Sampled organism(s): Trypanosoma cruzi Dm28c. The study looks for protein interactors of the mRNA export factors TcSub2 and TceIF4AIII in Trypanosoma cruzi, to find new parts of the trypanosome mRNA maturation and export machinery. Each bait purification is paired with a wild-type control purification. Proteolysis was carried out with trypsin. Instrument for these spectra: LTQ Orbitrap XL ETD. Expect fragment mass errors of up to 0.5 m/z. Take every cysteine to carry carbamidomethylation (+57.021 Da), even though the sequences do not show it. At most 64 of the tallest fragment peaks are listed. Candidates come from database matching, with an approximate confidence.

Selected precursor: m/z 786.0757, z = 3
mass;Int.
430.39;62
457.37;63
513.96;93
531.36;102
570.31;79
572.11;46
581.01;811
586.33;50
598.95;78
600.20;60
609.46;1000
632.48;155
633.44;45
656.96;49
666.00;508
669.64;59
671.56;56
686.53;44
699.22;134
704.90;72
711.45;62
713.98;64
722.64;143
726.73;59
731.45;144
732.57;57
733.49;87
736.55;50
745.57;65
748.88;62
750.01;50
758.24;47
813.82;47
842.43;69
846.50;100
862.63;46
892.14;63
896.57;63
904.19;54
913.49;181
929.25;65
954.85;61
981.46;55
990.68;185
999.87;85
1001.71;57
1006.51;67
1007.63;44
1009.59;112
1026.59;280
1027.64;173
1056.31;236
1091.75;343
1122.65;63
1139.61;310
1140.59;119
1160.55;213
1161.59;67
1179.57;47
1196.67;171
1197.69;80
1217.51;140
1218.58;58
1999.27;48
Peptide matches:
#1 LLQQNMNAILGPGCDVTTALAR	firm
Modified residues: only the fixed ones
Elemental formula: C99H170N30O32S2
Error: +0.6 ppm
From protein: Phosphotransferase (TCDM_04644, V5BQ43)
Protein positions: 432-453
Protein's organism: Trypanosoma cruzi
Precursor neutral mass: 2355.205 Da
Fragment annotation: 430.39 = y4, 513.96 = b9++, 531.36 = y5, 581.01 = y11++, 598.95 = b11++, 609.46 = y12++, 632.48 = y6, 633.44 = y6 13C, 656.96 = y13-H2O++, 666.00 = y13++, 711.45 = b6-NH3, 722.64 = y14++, 731.45 = y7, 732.57 = y7 13C, 748.88 = y15-H2O++, 842.43 = b7, 846.50 = y8, 913.49 = b8, 990.68 = b19-H2O++, 999.87 = b19++, 1001.71 = y19++, 1006.51 = y9, 1007.63 = y9 13C, 1009.59 = b9-NH3, 1026.59 = b9, 1027.64 = b9 13C, 1056.31 = b20++, 1091.75 = b21++, 1139.61 = b10, 1140.59 = b10 13C, 1160.55 = y11, 1161.59 = y11 13C, 1196.67 = b11, 1197.69 = b11 13C, 1217.51 = y12, 1218.58 = y12 13C